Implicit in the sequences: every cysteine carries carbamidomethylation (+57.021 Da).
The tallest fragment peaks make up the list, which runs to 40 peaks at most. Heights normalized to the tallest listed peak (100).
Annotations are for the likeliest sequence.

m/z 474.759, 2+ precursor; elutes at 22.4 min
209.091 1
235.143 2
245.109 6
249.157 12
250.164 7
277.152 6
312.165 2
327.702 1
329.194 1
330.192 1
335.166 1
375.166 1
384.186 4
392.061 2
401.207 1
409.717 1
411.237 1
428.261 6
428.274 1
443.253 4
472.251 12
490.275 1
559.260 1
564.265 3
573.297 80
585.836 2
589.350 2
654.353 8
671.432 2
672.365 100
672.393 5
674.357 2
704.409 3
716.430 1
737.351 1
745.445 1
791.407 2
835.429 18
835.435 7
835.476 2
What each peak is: y2 +PE 245.109, y3 +R 401.207, y4 +A 472.251, y5 +T 573.297, y6 +V 672.365, y7 +Y 835.429, b2 +LY 277.152, b6 704.409, y3-NH3 384.186, y6-H2O 654.353, a2 249.157, internal TAR 329.194, internal VTAR 428.261
ID: LYVTARPE - near certain
Elemental formula: C43H69N11O13 | Monoisotopic mass: 947.5076 Da | Cleavages seen: 6 of 7 | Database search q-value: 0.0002 | Species: Caulobacter vibrioides | Measured neutral mass: 947.503 Da | Termini: one end was not made by the enzyme | Stretches of unproven order: P7-E8

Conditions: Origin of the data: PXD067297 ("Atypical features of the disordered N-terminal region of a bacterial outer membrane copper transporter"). The sample analysed here came from Caulobacter vibrioides NA1000. Recorded for this sample: strain: NA1000; medium: PYE. The digesting enzyme was trypsin. Recorded on timsTOF Pro.